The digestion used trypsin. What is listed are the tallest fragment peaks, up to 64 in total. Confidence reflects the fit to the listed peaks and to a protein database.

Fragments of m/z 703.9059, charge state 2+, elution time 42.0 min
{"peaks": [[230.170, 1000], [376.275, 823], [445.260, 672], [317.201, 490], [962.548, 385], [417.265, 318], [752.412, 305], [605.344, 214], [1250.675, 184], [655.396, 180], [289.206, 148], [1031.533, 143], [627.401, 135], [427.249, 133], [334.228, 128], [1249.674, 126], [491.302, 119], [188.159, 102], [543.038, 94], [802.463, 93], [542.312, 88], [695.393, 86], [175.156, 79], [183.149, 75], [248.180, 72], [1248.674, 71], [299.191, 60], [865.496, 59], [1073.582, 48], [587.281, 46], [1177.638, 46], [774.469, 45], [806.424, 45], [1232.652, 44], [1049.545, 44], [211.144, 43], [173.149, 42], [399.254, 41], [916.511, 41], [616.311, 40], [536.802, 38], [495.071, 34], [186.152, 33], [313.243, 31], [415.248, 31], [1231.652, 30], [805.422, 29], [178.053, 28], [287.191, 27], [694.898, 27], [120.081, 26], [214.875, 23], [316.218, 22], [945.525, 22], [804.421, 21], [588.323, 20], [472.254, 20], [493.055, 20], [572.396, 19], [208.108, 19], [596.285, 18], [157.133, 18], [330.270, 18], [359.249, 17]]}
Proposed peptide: [TMT6plex]-SQPIFNDK[TMT6plex]
Assignment confidence: near certain
Lower-ranked matches: none close
Monoisotopic mass: 1405.7971 Da; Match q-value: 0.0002
Marked peaks: 376.275 y1 | 491.302 y2 | 605.344 y3 | 752.412 y4 | 865.496 y5 | 962.548 y6 | 317.201 b1 | 445.260 b2 | 542.312 b3 | 655.396 b4 | 802.463 b5 | 916.511 b6 | 1031.533 b7 | 359.249 y1-NH3 | 588.323 y3-NH3 | 945.525 y6-NH3 | 1073.582 y7-NH3 | 536.802 y7-H2O^2 | 427.249 b2-H2O | 289.206 a1 | 417.265 a2 | 627.401 a4 | 774.469 a5 | 694.898 precursor-H2O^2 | 695.393 precursor-NH3^2 | 183.149 internal PI-CO | 211.144 internal PI | 472.254 internal PIFN | 587.281 internal PIFND | 120.081 imm(F) | 230.170 intact tag